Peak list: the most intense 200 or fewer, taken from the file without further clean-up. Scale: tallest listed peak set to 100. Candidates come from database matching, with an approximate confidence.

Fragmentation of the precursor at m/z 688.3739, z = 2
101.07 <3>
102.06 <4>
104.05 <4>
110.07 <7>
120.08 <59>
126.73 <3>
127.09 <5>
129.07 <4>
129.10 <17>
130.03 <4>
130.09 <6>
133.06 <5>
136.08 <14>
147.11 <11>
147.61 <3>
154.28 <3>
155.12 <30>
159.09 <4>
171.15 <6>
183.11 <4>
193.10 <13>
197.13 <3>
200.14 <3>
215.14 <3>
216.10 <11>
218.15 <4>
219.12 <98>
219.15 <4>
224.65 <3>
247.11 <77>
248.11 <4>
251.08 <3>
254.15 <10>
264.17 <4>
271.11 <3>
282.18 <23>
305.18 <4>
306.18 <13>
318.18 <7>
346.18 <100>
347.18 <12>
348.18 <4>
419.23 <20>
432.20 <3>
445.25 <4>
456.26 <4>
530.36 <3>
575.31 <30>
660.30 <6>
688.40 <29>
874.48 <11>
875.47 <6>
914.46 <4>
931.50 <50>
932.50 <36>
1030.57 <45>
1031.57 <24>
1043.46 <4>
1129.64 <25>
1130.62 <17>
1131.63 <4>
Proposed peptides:
- M[+15.9949]VVVGWLGVNSAK: confident, 99%
Theoretical neutral mass: 1374.7330 Da
Backbone bonds with an ion: 9 of 12
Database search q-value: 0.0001
What each peak is:
* 147.11 = y1
* 218.15 = y2
* 305.18 = y3
* 419.23 = y4
* 575.31 = y6
* 874.48 = y8
* 931.50 = y9
* 1030.57 = y10
* 1129.64 = y11
* 247.11 = b2
* 346.18 = b3
* 445.25 = b4
* 129.10 = y1-H2O
* 130.09 = y1-NH3
* 200.14 = y2-H2O
* 183.11 = b2-CH4SO
* 282.18 = b3-CH4SO
* 219.12 = a2
* 318.18 = a3
* 456.26 = internal VGWL
* 104.05 = imm M
* 159.09 = imm W
* 248.11 = b2 isotope
* 347.18 = b3 isotope
* 875.47 = y8 isotope
* 932.50 = y9 isotope
* 1031.57 = y10 isotope

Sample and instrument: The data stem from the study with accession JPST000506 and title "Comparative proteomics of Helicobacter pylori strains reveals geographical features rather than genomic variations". The study profiles the whole proteomes of 7 Helicobacter pylori strains by LC-MS/MS. It searches the data against a non-redundant tryptic peptide database built from 52 sequenced H. pylori genomes, so that strains without a sequenced genome can also be analysed. Strains are clustered by proteome profile and compared with genome-based clustering, and phosphorylation sites are identified. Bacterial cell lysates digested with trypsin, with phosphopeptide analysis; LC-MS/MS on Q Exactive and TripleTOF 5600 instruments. Experimental condition: organism: Helicobacter pylori. The enzyme used for digestion was trypsin.